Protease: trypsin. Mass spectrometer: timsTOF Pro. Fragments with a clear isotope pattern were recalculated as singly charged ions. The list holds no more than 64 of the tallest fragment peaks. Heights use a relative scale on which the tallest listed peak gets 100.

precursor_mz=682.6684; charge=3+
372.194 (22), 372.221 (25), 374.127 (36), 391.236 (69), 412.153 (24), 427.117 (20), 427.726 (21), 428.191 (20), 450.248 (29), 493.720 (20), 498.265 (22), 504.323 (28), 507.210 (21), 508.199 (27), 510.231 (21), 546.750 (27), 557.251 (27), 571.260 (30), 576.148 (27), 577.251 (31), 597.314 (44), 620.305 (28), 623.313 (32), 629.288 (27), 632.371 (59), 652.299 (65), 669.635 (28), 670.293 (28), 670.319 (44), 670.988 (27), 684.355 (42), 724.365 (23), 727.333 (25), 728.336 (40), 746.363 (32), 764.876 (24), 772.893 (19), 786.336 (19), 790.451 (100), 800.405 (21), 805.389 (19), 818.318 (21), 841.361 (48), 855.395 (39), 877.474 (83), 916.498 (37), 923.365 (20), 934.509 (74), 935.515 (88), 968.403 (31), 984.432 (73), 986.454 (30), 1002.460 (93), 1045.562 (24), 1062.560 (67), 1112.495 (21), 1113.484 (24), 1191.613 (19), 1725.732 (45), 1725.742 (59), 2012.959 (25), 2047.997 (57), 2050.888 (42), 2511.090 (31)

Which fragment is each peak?
y3 391.236
y4 504.323
y6 632.371
y8 790.451
y9 877.474
y10 934.509
y11 1062.560
y12 1191.613
y15++ 724.365
y16++ 772.893
b4 374.127
b7 670.319
b8 727.333
b9 855.395
b10 984.432
b11 1112.495
y10-H2O 916.498
b7-H2O 652.299
y10 M+1 935.515

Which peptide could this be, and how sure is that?
DGSNKPAGQEQGSGTAGLMLK - 99%

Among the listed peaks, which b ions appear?
b4, b7, b8, b9, b10 and b11.

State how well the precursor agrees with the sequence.
The calculated m/z equals 682.6689; accordingly, the error equals -0.7 ppm.

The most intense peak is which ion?
The ion y8 accounts for m/z 790.451: the last 8 residues (GTAGLMLK), charge 1+.